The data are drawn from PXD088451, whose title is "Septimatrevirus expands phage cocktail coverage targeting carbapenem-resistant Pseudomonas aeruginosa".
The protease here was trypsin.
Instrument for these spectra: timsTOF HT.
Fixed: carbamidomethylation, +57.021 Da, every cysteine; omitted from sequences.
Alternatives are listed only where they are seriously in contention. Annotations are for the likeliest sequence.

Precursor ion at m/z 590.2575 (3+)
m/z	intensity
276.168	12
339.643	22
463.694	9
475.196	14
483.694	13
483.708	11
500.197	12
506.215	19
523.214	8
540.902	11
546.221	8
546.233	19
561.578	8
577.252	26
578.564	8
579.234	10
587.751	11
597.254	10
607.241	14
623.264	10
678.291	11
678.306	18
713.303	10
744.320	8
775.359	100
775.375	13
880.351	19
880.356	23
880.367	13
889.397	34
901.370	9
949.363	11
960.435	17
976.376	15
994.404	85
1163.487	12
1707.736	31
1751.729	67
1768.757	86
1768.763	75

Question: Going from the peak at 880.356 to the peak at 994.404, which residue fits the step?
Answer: Observed difference: 114.048. Matching residue: asparagine (N). Residue mass: 114.043.

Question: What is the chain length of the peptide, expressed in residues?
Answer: Number of residues: 17.

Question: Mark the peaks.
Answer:
- y7, 775.36
- precursor, 1768.76
- b10, 994.40
- y8, 889.40
- y5, 577.25
- b9, 880.36
- b7^2, 339.64
- y4, 506.22
- b11^2, 546.23
- y6, 678.31
- y9, 960.44
- b10-H2O, 976.38
- b6, 607.24
- PTAN(+0.98)D internal, 500.20
- y2, 276.17
- b12-H2O^2, 587.75
- b13-H2O^2, 623.26
- y14^2, 744.32

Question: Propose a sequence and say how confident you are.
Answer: {"SGHMGHAMANPTAN(+0.98)DTR": "95%"}

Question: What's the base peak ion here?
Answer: m/z 775.359 is identified as y7, representing the last 7 residues (PTANDTR), charge 1+.

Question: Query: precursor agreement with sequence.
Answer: A theoretical m/z of 590.2545 puts the error at +5.1 ppm.